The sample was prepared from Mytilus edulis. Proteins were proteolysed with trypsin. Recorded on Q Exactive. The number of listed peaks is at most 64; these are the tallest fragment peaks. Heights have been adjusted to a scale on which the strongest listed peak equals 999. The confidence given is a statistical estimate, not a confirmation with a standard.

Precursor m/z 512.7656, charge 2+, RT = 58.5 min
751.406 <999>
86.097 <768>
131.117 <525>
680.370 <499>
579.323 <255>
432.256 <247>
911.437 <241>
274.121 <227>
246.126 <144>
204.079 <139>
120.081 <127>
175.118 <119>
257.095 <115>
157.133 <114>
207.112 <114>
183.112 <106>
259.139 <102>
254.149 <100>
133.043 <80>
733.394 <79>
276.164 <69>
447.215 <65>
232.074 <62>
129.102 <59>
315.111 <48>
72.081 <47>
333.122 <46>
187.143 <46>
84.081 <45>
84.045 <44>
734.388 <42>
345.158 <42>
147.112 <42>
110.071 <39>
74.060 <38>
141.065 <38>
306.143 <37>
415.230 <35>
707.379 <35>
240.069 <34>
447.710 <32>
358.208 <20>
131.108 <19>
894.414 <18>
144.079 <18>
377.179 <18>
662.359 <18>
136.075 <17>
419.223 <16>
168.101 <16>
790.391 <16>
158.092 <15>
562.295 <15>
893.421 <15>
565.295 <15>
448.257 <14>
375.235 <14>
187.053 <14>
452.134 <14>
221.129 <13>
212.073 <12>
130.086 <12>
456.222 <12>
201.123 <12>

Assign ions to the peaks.
y1 +R at 175.118, y2 +T at 276.164, y3 +V at 375.235, y4 +G at 432.256, y5 +F at 579.323, y6 +T at 680.370, y7 +A at 751.406, y8 +C(+57.02) at 911.437, y8²⁺ at 456.222, b2 +LC(+57.02) at 274.121, b3 +A at 345.158, y1-NH3 at 158.092, y2-NH3 at 259.139, y3-NH3 at 358.208, y4-NH3 at 415.230, y5-NH3 at 562.295, y6-H2O at 662.359, y7-H2O at 733.394, y8-H2O at 893.421, y8-NH3 at 894.414, y8-H2O²⁺ at 447.215, y8-NH3²⁺ at 447.710, a2 at 246.126, internal VT-H2O at 183.112, internal VT at 201.123, internal C(+57.02)A-CO at 204.079, internal C(+57.02)A at 232.074, internal TFG at 306.143, internal C(+57.02)AT-H2O at 315.111, internal C(+57.02)AT at 333.122, internal ATFG at 377.179, immonium V at 72.081, immonium T at 74.060, immonium L/I at 86.097, immonium F at 120.081, immonium C(cam) at 133.043

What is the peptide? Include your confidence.
#1 LC(+57.02)ATFGVTR | 99%

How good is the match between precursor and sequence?
Theoretical m/z 512.7659; mass error -0.5 ppm.

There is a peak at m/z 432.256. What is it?
The ion y4 accounts for m/z 432.256: the last 4 residues (GVTR), charge 1+.

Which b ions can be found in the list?
b2 and b3.